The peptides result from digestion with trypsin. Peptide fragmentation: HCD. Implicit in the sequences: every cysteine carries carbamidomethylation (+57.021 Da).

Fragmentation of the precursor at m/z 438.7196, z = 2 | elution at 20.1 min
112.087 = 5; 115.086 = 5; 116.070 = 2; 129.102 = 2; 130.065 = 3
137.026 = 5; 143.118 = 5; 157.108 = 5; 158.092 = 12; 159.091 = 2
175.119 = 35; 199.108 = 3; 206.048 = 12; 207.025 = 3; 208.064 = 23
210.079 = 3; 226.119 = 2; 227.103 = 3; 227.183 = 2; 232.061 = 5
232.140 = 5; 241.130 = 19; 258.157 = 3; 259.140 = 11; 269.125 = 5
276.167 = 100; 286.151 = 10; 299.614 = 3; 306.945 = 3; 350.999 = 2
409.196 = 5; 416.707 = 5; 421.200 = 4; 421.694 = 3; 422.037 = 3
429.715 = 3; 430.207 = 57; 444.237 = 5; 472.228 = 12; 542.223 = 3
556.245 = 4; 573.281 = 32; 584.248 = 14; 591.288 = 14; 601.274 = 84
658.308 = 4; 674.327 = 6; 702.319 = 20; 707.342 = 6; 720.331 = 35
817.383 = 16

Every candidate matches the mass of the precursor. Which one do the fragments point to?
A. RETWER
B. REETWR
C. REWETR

Selected: C, REWETR. For the b and y ions, the match counts are 6 for A, 5 for B and 8 for C.

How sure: very likely
Peak assignments: 276.167: y2; 601.274: b4; 430.207: parent-NH3++; 720.331: y5; 175.119: y1; 573.281: y4-H2O; 702.319: b5; 584.248: b4-NH3; 591.288: y4; 472.228: b3; 158.092: y1-NH3; 259.140: y2-NH3; 286.151: b2; 674.327: a5; 157.108: y1-H2O; 112.087: imm. R-NH3; 444.237: a3; 269.125: b2-NH3; 429.715: parent-H2O++; 258.157: a2; 159.091: imm. W